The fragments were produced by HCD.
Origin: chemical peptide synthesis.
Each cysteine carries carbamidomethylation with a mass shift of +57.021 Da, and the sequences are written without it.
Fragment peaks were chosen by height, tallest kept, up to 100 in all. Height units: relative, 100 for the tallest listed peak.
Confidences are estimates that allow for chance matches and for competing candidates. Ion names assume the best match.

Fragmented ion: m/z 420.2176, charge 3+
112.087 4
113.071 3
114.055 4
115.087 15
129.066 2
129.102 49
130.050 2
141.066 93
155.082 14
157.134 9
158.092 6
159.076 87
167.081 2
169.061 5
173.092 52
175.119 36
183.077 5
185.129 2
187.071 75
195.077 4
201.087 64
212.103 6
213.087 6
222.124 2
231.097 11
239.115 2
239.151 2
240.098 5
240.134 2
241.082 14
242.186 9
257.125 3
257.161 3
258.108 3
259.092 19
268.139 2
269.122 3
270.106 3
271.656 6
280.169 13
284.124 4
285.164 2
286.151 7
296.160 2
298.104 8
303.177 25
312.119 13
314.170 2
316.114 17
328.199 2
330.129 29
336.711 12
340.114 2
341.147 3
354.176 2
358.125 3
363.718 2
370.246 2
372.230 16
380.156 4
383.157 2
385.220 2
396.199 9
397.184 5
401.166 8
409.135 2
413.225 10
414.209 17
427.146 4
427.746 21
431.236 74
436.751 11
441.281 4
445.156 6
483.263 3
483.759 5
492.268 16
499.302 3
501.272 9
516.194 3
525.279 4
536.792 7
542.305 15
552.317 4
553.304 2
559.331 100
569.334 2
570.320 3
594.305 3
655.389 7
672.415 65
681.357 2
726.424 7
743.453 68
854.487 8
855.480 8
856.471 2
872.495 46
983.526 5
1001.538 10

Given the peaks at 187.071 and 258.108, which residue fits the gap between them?
The gap amounts to 71.037; the matching residue is alanine (A) at residue mass 71.037.

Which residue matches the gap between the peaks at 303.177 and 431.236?
The spacing of 128.059 matches glutamine (Q), whose residue mass is 128.059.

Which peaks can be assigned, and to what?
175.119,y1+ +R
303.177,y2+ +Q
431.236,y3+ +Q
559.331,y4+ +K
280.169,y4++
672.415,y5+ +L
336.711,y5++
743.453,y6+ +A
372.230,y6++
872.495,y7+ +E
436.751,y7++
1001.538,y8+ +E
501.272,y8++
536.792,y9++ +A
594.305,y10++ +D
187.071,b2+ +AD
258.108,b3+ +A
516.194,b5+ +EE
158.092,y1-NH3+
286.151,y2-NH3+
413.225,y3-H2O+
542.305,y4-NH3+
271.656,y4-NH3++
655.389,y5-NH3+
328.199,y5-NH3++
726.424,y6-NH3+
363.718,y6-NH3++
854.487,y7-H2O+
427.746,y7-H2O++
983.526,y8-H2O+
492.268,y8-H2O++
169.061,b2-H2O+
240.098,b3-H2O+
159.076,a2+
157.134,internal AL-CO
173.092,internal AE-CO
183.077,internal AE-H2O
185.129,internal AL
201.087,internal AE
231.097,internal EE-CO
241.082,internal EE-H2O
242.186,internal LK
257.125,internal QQ
257.161,internal KQ
259.092,internal EE
296.160,internal EAL-H2O
298.104,internal DAE-H2O
312.119,internal AEE-H2O
314.170,internal EAL
316.114,internal DAE
330.129,internal AEE
370.246,internal LKQ
385.220,internal KQQ
401.166,internal AEEA
441.281,internal ALKQ
445.156,internal DAEE
112.087,R-NH3 immonium

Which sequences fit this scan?
- ADAEEALKQQR (prob. 99%)

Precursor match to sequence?
Calculated m/z: 420.2177; error: -0.3 ppm.

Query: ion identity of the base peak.
For m/z 559.331, the assignment is y4+: the last 4 residues (KQQR), charge 1+.